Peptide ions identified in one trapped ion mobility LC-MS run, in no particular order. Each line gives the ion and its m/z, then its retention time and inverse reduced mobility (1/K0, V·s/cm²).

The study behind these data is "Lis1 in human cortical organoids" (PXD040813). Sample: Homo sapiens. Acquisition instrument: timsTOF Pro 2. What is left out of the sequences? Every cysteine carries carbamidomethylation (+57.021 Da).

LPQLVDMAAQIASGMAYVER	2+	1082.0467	101.2	1.166
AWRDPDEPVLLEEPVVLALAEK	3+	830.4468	89.2	0.919
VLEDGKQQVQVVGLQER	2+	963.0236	36.7	1.105
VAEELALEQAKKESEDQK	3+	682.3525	27.6	0.903
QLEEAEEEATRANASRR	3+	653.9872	16.8	0.882
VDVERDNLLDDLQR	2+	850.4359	51.3	1.040
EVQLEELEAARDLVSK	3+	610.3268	59.6	0.850
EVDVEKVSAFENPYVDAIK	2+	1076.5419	61.1	1.204
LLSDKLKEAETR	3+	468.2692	22.5	0.754
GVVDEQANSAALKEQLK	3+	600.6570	33.6	0.860
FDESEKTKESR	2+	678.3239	3.7	0.930
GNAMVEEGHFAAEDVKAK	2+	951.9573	27.3	1.110
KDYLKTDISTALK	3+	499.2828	38.3	0.769
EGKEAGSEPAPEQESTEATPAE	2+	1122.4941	22.5	1.157
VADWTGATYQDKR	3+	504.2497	22.3	0.796
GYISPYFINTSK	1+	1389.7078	52.1	1.544
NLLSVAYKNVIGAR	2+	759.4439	58.2	1.036
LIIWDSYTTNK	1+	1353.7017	53.8	1.539
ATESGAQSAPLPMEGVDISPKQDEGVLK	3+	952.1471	56.3	0.992
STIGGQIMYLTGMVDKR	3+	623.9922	65.2	0.860
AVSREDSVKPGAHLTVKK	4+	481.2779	11.0	0.777